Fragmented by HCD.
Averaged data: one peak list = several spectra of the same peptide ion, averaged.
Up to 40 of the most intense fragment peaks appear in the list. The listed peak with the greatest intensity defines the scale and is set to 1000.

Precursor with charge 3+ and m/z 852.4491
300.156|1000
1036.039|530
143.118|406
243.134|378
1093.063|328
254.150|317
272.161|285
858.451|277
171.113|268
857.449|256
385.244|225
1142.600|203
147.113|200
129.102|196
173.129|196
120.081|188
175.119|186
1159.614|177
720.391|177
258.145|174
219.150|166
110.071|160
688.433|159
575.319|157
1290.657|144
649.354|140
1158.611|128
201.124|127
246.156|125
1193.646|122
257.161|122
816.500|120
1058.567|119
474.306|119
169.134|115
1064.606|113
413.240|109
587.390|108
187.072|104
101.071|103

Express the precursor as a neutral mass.
That works out to 2554.325 Da: (m/z − 1.00728) × 3.

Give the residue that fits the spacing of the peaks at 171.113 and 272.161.
The gap is 101.048, which matches threonine (T), residue mass 101.048.

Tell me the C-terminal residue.
It is arginine (R).

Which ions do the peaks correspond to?
175.119 y_1, 474.306 y_4, 587.390 y_5, 688.433 y_6, 816.500 y_7, 1064.606 y_9, 1193.646 y_10, 1036.039 y_18++, 1093.063 y_19++, 1142.600 y_20++, 171.113 b_2, 272.161 b_3, 254.150 b_3-H2O, 143.118 a_2, 173.129 internal TV-CO, 201.124 internal TV, 101.071 imm. Q, 120.081 imm. F

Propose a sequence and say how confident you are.
- GITVNPVQSTITEETFQTLLVSR, carrying a sodium ion in place of a proton (+21.982 Da) at an undetermined site | 99%

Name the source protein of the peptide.
Glycine betaine/proline betaine-binding periplasmic protein (proX, P0AFM2), residues 28 to 50.

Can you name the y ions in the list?
y1, y4, y5, y6, y7, y9, y10, y18, y19 and y20.